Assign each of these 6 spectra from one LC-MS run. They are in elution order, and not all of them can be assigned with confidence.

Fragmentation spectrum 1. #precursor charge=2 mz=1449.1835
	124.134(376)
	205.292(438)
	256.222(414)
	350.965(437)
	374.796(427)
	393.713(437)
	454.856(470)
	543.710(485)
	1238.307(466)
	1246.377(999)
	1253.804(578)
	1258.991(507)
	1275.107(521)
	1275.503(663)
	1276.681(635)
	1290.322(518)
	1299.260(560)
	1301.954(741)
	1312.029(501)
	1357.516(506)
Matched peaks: -
Putative peptide: no peptide assigned

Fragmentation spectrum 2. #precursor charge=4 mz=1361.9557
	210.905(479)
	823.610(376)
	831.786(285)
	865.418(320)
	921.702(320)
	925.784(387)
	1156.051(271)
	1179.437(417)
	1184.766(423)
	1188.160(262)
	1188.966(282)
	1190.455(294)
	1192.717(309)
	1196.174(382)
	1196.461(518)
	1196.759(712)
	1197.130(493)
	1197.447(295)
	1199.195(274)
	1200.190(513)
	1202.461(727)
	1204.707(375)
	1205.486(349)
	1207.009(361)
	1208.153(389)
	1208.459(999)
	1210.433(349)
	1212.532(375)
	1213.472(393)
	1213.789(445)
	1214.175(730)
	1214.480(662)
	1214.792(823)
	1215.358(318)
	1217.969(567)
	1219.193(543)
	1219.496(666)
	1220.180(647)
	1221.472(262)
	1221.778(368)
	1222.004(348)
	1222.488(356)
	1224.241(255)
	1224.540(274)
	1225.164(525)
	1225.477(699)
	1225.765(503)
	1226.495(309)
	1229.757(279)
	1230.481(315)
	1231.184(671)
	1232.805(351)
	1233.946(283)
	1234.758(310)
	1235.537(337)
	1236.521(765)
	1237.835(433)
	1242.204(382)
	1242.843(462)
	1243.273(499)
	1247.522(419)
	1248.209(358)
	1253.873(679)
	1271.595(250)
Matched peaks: -
Putative peptide: not identified

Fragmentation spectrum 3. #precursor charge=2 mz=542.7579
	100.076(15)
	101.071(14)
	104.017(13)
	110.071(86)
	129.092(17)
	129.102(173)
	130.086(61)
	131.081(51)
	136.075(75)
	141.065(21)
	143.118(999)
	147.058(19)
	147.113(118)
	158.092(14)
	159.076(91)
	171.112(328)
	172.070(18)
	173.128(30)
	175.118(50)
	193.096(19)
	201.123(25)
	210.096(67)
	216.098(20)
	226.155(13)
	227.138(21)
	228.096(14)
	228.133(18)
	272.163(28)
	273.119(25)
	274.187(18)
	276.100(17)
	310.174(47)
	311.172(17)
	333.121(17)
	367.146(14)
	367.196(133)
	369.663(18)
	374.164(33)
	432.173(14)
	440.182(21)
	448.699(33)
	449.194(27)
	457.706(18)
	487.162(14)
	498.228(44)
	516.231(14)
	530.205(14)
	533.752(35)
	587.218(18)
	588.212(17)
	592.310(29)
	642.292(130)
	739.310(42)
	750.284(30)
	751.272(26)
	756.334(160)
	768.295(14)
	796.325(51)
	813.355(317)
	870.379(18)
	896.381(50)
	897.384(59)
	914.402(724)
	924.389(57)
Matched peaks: -
Putative peptide: no confident match

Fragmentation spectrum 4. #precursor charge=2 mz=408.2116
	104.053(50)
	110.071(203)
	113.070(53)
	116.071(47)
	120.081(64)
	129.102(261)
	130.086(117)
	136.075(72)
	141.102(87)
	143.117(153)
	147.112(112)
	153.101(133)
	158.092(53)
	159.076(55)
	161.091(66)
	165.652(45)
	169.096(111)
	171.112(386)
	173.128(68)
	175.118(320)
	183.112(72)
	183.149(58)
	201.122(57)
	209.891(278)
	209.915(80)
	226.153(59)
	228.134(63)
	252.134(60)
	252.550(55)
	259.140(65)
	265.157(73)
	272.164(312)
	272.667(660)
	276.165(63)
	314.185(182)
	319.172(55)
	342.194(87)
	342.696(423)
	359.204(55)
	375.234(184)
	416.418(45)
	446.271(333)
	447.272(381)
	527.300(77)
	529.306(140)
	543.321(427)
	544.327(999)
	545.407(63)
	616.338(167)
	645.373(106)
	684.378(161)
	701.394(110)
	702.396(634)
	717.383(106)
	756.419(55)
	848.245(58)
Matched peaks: -
Putative peptide: no peptide assigned

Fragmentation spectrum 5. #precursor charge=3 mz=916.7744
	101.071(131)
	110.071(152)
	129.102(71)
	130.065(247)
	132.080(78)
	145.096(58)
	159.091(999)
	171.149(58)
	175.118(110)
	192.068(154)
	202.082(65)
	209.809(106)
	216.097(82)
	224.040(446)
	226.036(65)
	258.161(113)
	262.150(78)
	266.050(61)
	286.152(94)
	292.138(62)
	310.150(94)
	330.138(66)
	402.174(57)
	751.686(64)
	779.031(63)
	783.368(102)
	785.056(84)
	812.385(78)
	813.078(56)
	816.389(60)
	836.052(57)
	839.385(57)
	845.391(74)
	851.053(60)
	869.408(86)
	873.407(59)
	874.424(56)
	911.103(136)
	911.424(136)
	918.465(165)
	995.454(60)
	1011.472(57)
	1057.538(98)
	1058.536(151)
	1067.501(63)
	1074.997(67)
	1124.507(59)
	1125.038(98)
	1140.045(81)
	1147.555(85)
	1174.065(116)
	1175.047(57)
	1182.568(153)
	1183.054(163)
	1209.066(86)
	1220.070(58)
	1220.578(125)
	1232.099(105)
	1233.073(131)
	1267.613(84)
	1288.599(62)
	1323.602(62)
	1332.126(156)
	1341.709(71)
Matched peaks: -
Putative peptide: not identified

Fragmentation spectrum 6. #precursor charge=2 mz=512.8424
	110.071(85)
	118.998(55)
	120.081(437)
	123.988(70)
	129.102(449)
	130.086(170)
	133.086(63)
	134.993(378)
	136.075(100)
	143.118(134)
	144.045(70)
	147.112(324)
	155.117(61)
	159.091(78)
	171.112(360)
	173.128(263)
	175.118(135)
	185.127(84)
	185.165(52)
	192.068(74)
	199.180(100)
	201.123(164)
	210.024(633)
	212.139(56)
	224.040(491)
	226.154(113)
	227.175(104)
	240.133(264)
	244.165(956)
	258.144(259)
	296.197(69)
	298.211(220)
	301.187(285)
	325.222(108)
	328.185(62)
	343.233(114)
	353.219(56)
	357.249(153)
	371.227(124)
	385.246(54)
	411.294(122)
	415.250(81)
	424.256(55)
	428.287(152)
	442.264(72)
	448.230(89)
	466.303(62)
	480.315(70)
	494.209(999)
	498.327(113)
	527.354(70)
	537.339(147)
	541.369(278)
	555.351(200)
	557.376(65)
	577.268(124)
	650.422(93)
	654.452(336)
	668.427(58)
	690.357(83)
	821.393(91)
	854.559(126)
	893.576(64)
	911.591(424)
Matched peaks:
y1 +K 147.11
y2 +P 244.17
y3 +L 357.25
y4 +A 428.29
y5 +I 541.37
y6 +L 654.45
y8 +SL 854.56
y9 +G 911.59
b2 +LG 171.11
b3 +S 258.14
b4 +L 371.23
b7 +LIA 668.43
y1-18 129.10
y1-17 130.09
y2-18 226.15
y9-18 893.58
b3-18 240.13
b4-18 353.22
b5-18 466.30
b7-18 650.42
a2 143.12
a4 343.23
int. LIA 298.21
int. LLIA 411.29
Putative peptide: LGSLLIALPK
Reliability: uncertain, 50%
Next best: IGSLLIALPK - uncertain, 50%
Another precursor seems to contribute: KNQFTVMLESWR, charge 3, m/z 513.60; its peaks: y1 175.12, y3 448.23, y4 577.27, y5 690.36, y6 821.39

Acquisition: The proteins had been digested by trypsin. Instrument for these spectra: Q Exactive HF.